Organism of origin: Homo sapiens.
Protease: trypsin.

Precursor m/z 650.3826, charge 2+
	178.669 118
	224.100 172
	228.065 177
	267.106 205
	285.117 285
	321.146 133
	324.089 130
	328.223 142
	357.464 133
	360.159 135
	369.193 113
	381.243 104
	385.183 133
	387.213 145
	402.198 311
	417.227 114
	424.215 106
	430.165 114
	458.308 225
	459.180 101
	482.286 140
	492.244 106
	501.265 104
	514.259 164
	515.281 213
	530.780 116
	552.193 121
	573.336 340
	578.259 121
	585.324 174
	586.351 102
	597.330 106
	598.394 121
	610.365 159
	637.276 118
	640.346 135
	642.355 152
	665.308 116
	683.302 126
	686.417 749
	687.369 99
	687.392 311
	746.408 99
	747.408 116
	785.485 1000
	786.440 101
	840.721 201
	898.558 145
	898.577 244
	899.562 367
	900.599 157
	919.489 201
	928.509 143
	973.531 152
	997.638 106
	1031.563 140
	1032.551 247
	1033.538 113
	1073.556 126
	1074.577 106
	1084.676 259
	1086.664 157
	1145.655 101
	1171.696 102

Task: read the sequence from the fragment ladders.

The precursor appears at m/z 650.3826 with charge 2+; its neutral mass is 1298.751 Da.

y-ion series, C-terminus onward, starting at 19.018 (water plus a proton):
y(n) 458.308: +439.290 = a stretch that the mass alone does not identify
y(n) 573.336: +115.028 = D
y(n) 686.417: +113.081 = L/I
y(n) 785.485: +99.068 = V
y(n) 898.577: +113.092 = L/I
y(n) 997.638: +99.061 = V
y(n) 1084.676: +87.038 = S
y(n) 1171.696: +87.020 = S
What is left from the last y ion to MH+: 128.06 = A with the terminal +57.02

b series read N-terminus first; origin at a proton (1.007):
b(n) 402.198: +401.191 = a stretch that the mass alone does not identify
b(n) 515.281: +113.083 = L/I

Combined: (+57.02)-ASSVLVLD[439.290]. These steps give only the mass of each gap. Mass does not tell L from I, so L stands for either.

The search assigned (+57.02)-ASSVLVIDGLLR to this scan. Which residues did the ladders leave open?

GLLR accounts for the 439.290 gap (calc. 439.291).
Peptide mass: 1298.756 Da (calculated).

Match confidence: 85%
Ions assigned: 785.485 y7, 686.417 y6, 573.336 y5, 402.198 b4, 285.117 b3-H2O, 1084.676 y10, 898.577 y8, 458.308 y4, 515.281 b5, 997.638 y9, 586.351 y11^2+, 1171.696 y11